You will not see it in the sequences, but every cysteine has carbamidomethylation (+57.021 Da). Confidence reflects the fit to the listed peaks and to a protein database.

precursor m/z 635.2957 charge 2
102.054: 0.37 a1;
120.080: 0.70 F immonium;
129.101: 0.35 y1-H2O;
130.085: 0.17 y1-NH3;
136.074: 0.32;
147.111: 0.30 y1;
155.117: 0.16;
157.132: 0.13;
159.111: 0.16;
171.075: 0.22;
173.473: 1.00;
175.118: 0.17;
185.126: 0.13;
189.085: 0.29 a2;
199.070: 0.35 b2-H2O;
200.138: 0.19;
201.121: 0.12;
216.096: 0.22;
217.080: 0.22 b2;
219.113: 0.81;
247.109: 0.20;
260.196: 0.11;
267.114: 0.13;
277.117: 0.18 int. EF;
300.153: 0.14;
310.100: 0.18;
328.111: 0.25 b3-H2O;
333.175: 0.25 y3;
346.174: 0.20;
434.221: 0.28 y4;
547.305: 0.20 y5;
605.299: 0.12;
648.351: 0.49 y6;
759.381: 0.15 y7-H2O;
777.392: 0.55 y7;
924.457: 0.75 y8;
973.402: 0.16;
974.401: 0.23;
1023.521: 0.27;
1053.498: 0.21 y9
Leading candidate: ESEFETLTGEK
ID confidence: near certain, 99%
Chemical formula: C54H84N12O23
Calculated monoisotopic mass: 1268.5772 Da
Precursor mass error: -0.3 ppm
Share of listed intensity explained: 53%
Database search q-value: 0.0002
Organism: Labeo rohita
Measured neutral mass: 1268.577 Da
Residues the ladder does not order: E1-S2, G9-E10

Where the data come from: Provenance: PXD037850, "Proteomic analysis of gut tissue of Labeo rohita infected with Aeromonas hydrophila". Sample source (organism): Labeo rohita. Experimental condition: material: intestine tissue; treatment: vehicle (PBS injection); time: 48 hours post infection. Enzymatic digestion was performed using trypsin. The peptide ions were fragmented by HCD; the mass spectrometer was Orbitrap Fusion.